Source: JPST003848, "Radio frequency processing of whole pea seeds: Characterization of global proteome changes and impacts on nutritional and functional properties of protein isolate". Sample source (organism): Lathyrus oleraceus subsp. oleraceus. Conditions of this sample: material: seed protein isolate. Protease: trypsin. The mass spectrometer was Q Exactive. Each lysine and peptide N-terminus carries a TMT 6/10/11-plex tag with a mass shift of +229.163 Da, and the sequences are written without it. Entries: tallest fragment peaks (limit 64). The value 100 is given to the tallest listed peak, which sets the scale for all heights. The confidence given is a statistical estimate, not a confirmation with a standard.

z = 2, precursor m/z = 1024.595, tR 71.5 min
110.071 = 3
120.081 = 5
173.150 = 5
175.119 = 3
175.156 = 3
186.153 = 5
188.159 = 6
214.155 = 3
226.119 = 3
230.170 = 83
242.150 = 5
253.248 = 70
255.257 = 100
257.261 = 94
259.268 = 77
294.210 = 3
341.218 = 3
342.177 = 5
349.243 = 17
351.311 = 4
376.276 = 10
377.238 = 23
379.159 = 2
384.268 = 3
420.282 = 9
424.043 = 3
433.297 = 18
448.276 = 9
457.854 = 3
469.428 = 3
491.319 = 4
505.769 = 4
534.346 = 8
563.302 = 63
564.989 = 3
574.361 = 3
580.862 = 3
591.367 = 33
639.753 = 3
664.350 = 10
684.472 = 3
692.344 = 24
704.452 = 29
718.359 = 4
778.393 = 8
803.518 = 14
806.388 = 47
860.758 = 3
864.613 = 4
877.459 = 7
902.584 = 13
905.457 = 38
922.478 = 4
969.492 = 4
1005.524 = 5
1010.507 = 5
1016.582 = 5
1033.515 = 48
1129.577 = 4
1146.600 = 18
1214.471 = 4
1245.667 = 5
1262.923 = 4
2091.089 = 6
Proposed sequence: FADENVQIVVLGTGK (0.99)
Molecular formula: C87[13C]8H156N20[15N]2O27
Monoisotopic mass: 2047.1719 Da
Matched intensity: 55%
Bonds covered: 14 of 14
Residues whose order the peaks leave open: none
Explained peaks: imm(F) 120.081, int QI-CO 214.155, cleaved tag 230.170, int QI 242.150, int VQI 341.218, int NVQ 342.177, a1 349.243, y1 376.276, b1 377.238, a2 420.282, y2 433.297, b2 448.276, y3 534.346, b3 563.302, y4 591.367, a4 664.350, b4 692.344, y5 704.452, a5 778.393, y6 803.518, b5 806.388, a6 877.459, y7 902.584, b6 905.457, a7 1005.524, b7 1033.515, b8-NH3 1129.577, b8 1146.600, b9 1245.667